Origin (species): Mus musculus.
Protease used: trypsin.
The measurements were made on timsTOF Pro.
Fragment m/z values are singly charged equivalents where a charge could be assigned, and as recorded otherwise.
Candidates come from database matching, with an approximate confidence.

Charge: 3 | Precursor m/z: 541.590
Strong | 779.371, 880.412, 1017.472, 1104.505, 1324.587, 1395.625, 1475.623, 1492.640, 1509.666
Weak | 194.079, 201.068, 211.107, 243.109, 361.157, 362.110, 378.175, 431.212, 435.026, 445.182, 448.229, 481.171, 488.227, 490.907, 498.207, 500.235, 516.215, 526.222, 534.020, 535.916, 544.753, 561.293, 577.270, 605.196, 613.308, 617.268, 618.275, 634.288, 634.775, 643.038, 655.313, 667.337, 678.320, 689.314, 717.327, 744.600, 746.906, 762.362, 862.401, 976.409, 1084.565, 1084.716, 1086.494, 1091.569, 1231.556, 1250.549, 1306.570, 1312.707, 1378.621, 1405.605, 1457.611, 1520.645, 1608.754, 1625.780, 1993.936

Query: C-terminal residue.
Arginine [R].

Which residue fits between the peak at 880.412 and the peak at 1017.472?
The difference is 137.060, which corresponds to histidine (H), residue mass 137.059.

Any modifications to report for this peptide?
No modifications to list.

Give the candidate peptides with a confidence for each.
LNAGYSHTTTEWSR [0.99]

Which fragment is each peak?
211.11 is b_2-NH3, 243.11 is internal-NAG, 445.18 is internal-GYSH, 448.23 is y_3, 500.24 is y_8-H2O++, 535.92 is precursor-NH3+++, 577.27 is y_4, 634.29 is y_10++, 678.32 is y_5, 689.31 is y_12-H2O++, 779.37 is y_6, 862.40 is y_7-H2O, 880.41 is y_7, 1017.47 is y_8, 1086.49 is y_9-H2O, 1104.51 is y_9, 1250.55 is y_10-NH3, 1306.57 is y_11-H2O, 1324.59 is y_11, 1395.63 is y_12, 1492.64 is y_13-NH3, 1509.67 is y_13

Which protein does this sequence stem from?
WD repeat and HMG-box DNA-binding protein 1 (Wdhd1, P59328), residues 833 to 846.

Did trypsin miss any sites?
There are none.